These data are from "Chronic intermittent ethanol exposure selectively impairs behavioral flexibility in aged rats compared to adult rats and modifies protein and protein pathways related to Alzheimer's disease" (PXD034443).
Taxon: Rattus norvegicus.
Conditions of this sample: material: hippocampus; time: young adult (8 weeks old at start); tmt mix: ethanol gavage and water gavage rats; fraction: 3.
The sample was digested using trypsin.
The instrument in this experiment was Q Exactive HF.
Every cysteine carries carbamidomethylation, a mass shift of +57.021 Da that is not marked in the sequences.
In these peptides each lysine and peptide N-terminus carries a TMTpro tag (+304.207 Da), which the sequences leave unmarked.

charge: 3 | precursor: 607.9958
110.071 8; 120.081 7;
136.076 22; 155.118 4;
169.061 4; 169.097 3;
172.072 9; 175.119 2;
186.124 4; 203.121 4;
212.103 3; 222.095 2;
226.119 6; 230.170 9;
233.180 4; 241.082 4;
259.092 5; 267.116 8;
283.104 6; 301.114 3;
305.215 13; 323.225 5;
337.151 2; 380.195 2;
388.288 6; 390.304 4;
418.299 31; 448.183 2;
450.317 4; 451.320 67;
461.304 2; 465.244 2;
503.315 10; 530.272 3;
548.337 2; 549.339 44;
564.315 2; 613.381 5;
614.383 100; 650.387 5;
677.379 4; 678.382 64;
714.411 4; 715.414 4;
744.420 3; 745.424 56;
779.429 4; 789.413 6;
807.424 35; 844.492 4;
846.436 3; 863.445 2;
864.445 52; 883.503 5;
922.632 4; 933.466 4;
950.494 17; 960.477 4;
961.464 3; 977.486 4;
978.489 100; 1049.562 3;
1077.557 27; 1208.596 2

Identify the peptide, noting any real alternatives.
LMEEGNVMYK
Confidence: confident, 99%

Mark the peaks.
451.32 = y1 | 614.38 = y2 | 745.42 = y3 | 844.49 = y4 | 418.30 = b1 | 549.34 = b2 | 678.38 = b3 | 807.42 = b4 | 864.45 = b5 | 978.49 = b6 | 1077.56 = b7 | 1208.60 = b8 | 789.41 = b4-H2O | 846.44 = b5-H2O | 960.48 = b6-H2O | 961.46 = b6-NH3 | 390.30 = a1 | 650.39 = a3 | 779.43 = a4 | 950.49 = a6 | 1049.56 = a7 | 172.07 = GN internal | 241.08 = EE-H2O internal | 259.09 = EE internal | 283.10 = EGN-H2O internal | 301.11 = EGN internal | 136.08 = imm. Y | 305.22 = whole tag